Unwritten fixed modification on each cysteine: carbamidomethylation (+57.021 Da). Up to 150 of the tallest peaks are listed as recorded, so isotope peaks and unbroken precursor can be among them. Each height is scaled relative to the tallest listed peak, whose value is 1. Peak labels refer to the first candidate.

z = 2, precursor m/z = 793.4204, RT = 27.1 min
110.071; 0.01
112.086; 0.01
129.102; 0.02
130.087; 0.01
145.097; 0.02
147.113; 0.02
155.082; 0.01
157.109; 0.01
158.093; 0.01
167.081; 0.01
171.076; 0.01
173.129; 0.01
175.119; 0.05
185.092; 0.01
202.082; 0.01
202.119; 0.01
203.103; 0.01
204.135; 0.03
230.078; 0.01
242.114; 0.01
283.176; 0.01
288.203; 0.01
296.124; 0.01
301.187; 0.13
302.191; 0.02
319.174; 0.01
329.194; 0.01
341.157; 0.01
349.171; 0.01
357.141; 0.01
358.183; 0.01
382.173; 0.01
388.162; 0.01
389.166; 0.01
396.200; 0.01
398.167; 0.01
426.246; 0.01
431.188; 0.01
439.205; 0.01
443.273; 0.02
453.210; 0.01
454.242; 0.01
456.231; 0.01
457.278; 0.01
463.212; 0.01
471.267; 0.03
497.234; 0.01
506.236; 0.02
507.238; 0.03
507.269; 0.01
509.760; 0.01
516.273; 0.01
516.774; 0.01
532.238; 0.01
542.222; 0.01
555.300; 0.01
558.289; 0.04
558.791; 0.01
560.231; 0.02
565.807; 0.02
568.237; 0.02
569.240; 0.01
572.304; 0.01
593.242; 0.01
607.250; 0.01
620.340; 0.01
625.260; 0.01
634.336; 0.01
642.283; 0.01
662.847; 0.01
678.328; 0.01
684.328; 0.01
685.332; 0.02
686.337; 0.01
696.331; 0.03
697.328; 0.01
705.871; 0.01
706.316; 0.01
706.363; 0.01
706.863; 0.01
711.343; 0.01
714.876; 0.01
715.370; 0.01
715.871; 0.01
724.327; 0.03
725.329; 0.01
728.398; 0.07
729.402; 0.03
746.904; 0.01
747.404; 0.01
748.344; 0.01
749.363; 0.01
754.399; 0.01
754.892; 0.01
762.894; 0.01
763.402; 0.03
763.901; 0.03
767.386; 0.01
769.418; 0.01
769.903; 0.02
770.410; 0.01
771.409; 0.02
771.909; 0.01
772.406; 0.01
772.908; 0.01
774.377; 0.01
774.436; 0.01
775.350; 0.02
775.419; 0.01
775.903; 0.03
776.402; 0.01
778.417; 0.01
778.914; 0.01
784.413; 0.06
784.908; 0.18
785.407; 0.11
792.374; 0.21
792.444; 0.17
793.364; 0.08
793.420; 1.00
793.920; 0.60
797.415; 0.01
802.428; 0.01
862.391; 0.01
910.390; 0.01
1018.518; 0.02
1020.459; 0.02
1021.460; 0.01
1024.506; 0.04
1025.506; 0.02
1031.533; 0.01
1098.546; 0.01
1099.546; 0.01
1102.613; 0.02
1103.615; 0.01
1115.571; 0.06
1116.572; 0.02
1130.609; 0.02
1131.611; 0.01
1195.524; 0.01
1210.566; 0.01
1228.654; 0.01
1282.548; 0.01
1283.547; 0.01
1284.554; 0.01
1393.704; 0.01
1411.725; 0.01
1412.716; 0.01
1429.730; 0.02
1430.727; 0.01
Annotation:
- parent²⁺, 793.420
- parent²⁺+i, 793.920
- parent-NH3²⁺, 784.908
- parent-NH3²⁺+i, 785.407
- y10, 1115.571
- y7, 784.413
- y1, 175.119
- y10²⁺, 558.289
- b5, 471.267
- a5, 443.273
- y10+i, 1116.572
- y14, 1429.730
- a11, 1102.613
- b11²⁺, 565.807
- y9, 1018.518
- b11, 1130.609
- y4-NH3, 439.205
- y10²⁺+i, 558.791
- b10²⁺, 516.273
- y1-H2O, 157.109
- b12²⁺, 634.336
- y10-NH3, 1098.546
- b5-NH3, 454.242
- a8, 774.436
- y3, 319.174
- y14²⁺, 715.370
- immonium H, 110.071
- y14+i, 1430.727
- b14, 1411.725
- y4, 456.231
- y7-NH3, 767.386
- b14+i, 1412.716
- int(GGS), 202.082
- b11+i, 1131.611
- b14²⁺, 706.363
- y1-NH3, 158.093
- immonium R-NH3, 112.086
- b8, 802.428
- b10, 1031.533
- y9²⁺, 509.760
- b10-H2O²⁺, 507.269
- y14²⁺+i, 715.871
- y11, 1228.654
- b4, 358.183
- y10-NH3+i, 1099.546
- b13²⁺, 662.847
- b10²⁺+i, 516.774
- a11+i, 1103.615
- y5, 555.300
- b14²⁺+i, 706.863
- b4-NH3, 341.157
- b14-H2O, 1393.704
Peptide call: RGGSLPPHTQVHGSR (high, 99%)
Modified residues: none | Molecular formula: C66H108N26O20 | Calculated monoisotopic mass: 1584.8233 Da | Mass error: +1.8 ppm | Source protein: Basement membrane-specific heparan sulfate proteoglycan core protein (HSPG2, P98160) | Position in protein: 2087-2101 | Organism: Homo sapiens | Precursor neutral mass: 1584.826 Da | Residues the ladder does not order: G2-S4, P7-H8, T9-Q10

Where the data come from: Species: Homo sapiens. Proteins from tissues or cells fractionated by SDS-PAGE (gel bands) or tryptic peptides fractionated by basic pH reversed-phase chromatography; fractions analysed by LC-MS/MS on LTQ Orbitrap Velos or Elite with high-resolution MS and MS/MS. Recorded for this sample: clinical group: histologically normal; time: fetal; material: placenta; extract: basic reversed-phase peptide fractionation; method: basic reversed-phase fractionation, LTQ Orbitrap Elite; fraction: 17. Proteolysis: trypsin. Fragmentation: HCD.